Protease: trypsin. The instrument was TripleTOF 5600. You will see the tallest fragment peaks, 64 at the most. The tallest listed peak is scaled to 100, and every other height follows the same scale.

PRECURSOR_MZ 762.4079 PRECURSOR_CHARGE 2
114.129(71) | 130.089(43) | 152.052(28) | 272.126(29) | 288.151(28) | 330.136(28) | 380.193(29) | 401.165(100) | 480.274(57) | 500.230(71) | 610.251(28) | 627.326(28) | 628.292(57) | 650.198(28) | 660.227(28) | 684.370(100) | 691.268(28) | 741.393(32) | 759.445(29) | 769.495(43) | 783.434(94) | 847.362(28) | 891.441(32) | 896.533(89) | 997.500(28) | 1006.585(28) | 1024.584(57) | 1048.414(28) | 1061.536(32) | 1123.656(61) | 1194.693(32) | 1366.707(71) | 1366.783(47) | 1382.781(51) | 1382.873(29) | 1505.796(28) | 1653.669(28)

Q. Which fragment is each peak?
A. 130.089 (a1); 330.136 (b3); 401.165 (b4); 480.274 (y4); 500.230 (b5); 628.292 (b6); 684.370 (y6); 783.434 (y7); 896.533 (y8); 1006.585 (y9-H2O); 1024.584 (y9); 1123.656 (y10); 1194.693 (y11)

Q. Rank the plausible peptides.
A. [Dimethyl]-EGDAVQLVGFGTFK[Dimethyl]
Conf.: 0.90

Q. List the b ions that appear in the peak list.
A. b3, b4, b5 and b6.

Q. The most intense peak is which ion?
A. Peak m/z 684.370 -> y6: the last 6 residues (GFGTFK), charge 1+.